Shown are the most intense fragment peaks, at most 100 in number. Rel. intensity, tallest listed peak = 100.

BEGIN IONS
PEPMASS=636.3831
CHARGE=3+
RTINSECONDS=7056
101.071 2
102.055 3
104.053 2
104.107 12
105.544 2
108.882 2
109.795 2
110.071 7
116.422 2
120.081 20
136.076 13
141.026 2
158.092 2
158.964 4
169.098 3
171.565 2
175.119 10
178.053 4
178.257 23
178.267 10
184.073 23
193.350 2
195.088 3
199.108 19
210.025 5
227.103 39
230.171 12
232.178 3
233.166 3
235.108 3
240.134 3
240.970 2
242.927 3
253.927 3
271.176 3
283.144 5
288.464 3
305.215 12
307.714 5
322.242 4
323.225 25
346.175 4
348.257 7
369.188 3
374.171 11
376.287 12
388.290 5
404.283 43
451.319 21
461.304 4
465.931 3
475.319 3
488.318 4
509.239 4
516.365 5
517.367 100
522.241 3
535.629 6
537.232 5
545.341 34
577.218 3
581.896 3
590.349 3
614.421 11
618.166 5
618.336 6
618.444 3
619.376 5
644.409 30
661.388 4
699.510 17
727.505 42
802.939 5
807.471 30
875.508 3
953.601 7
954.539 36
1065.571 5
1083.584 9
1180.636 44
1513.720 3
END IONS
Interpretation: [TMTpro]-VLPIPEFYVGSILR
Estimated confidence: 99%
Mods: a TMTpro tag on the N-terminus; Chemical formula: C86[13C]7H148N18[15N]2O22; Theoretical neutral mass: 1906.1253 Da; Matched intensity: 65%; Bond coverage: 11 of 13; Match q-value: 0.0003; Taxon: Mus musculus; Observed mass: 1906.127 Da; Residues whose order the peaks leave open: S11-L13
Interpreted peaks: {"102.055": "E immonium", "120.081": "F immonium", "136.076": "Y immonium", "158.092": "y1-NH3", "175.119": "y1", "199.108": "int. PE-CO", "227.103": "int. PE", "271.176": "y2-NH3", "305.215": "tag ion", "374.171": "int. PEF", "376.287": "a1", "404.283": "b1", "488.318": "y4", "517.367": "b2", "537.232": "int. PEFY", "545.341": "y5", "614.421": "b3", "644.409": "y6", "699.510": "a4", "727.505": "b4", "807.471": "y7", "953.601": "b6", "954.539": "y8", "1065.571": "y9-H2O", "1083.584": "y9", "1180.636": "y10"}

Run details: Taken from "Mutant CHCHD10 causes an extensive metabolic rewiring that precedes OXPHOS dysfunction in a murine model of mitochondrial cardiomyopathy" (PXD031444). The material is from Mus musculus. Sample conditions: material: heart. Proteins were digested with trypsin. How were the spectra acquired? On Orbitrap Fusion Lumos, using HCD.